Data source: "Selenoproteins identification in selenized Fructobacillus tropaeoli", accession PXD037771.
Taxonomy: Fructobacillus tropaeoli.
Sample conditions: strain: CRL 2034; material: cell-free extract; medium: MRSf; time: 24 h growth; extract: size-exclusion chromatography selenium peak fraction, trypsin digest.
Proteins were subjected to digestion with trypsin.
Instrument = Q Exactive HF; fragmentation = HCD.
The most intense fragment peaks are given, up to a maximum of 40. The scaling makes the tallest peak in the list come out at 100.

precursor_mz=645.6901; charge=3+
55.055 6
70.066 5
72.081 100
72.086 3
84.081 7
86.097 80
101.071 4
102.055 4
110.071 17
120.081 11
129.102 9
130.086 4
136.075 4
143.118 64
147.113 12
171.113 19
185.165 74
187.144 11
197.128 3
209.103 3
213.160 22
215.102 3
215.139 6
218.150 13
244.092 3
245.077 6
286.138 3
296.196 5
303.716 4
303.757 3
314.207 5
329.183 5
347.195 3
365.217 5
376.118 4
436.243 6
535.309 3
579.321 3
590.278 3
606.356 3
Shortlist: {"VITIGGLHAVVDAVNEEAK": "90%"}
Modified residues: none
Elemental formula: C85H143N23O28
Error: +0.6 ppm
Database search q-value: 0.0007
Precursor neutral mass: 1934.048 Da
Matched peaks: 72.081 (imm. V) | 86.097 (imm. L/I) | 185.165 (a2) | 143.118 (internal IG-CO) | 213.160 (b2) | 171.113 (internal IG) | 110.071 (imm. H) | 218.150 (y2) | 147.113 (y1) | 187.144 (internal IT-CO) | 129.102 (y1-H2O) | 84.081 (imm. K-NH3) | 215.139 (internal IT) | 314.207 (b3) | 296.196 (b3-H2O) | 329.183 (y3-H2O) | 102.055 (imm. E) | 130.086 (y1-NH3) | 286.138 (internal VDA) | 244.092 (internal NE) | 347.195 (y3) | 197.128 (internal IT-H2O) | 590.278 (y5) | 209.103 (internal HA) | 215.102 (internal VD)